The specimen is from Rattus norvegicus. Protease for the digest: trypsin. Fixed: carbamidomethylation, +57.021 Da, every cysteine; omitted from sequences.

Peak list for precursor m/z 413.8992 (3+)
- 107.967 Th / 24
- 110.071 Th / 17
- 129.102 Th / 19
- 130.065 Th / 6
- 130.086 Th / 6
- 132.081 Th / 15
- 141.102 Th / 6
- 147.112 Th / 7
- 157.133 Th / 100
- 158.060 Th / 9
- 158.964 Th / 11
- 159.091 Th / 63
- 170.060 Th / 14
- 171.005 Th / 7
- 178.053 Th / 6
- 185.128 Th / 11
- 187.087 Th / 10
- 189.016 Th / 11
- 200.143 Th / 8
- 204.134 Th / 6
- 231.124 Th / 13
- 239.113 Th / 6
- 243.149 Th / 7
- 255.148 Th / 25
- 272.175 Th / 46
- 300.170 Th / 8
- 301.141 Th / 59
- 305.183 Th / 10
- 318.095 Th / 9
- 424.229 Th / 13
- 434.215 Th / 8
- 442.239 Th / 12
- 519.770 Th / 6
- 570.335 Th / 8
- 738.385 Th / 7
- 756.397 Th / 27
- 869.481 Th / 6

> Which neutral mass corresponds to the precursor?
1238.676 Da, found by subtracting 1.00728 from the m/z and multiplying the difference by 3.

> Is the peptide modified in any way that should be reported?
No modification to report.

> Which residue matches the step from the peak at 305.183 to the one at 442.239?
Peak-to-peak difference 137.056; matches histidine (H), residue mass 137.059.

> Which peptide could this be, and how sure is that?
AIWIADKHTGK [firm, 99%]

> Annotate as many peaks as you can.
110.071 = immonium H | 129.102 = y1-H2O | 130.086 = y1-NH3 | 147.112 = y1 | 157.133 = a2 | 159.091 = immonium W | 185.128 = b2 | 204.134 = y2 | 239.113 = int. HT | 272.175 = int. IW-CO | 300.170 = int. IW | 305.183 = y3 | 424.229 = y4-H2O | 442.239 = y4 | 519.770 = y9-NH3(2+) | 570.335 = y5 | 738.385 = y7-H2O | 756.397 = y7 | 869.481 = y8

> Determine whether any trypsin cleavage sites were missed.
The number of missed sites is 1: after K7.

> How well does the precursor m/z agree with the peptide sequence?
With a calculated m/z of 413.8997, the error comes to -1.1 ppm.